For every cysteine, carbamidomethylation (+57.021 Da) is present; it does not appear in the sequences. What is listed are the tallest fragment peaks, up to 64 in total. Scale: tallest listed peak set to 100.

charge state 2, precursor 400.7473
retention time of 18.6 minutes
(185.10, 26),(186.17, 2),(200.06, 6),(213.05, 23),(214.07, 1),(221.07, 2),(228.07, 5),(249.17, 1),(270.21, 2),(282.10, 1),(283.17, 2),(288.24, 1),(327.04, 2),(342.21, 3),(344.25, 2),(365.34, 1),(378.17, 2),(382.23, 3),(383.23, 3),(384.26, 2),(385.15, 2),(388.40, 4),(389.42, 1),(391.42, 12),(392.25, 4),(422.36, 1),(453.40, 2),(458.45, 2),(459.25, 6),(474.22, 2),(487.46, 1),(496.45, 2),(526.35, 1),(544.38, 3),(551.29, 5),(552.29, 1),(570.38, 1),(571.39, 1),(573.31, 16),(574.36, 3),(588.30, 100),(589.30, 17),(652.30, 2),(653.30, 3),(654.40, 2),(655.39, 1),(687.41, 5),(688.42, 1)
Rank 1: LVEALQK
P(correct): 0.99
PTMs: none | Molecular formula: C36H65N9O11 | Calculated mass: 799.4804 Da | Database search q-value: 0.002 | Protein match: Cysteine desulfurase SufS (sufS, O32164) | Position in protein: 391-397 | Taxon: Bacillus subtilis | Observed mass: 799.480 Da
What each peak is: y5 = 588.30 | a2 = 185.10 | b2 = 213.05 | y5 M+1 = 589.30 | precursor-H2O^2 = 391.42 | y4 = 459.25 | y6 = 687.41 | y3 = 388.40 | b3 = 342.21 | b6 = 654.40 | b6 M+1 = 655.39 | y6 M+1 = 688.42 | y3 M+1 = 389.42

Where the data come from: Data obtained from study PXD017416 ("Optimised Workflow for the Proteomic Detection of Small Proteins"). Source organism: Bacillus subtilis subsp. subtilis str. 168. Digestion enzyme: trypsin. Fragmentation was done with CID. Low-resolution MS/MS; allow 0.5 m/z on fragment masses.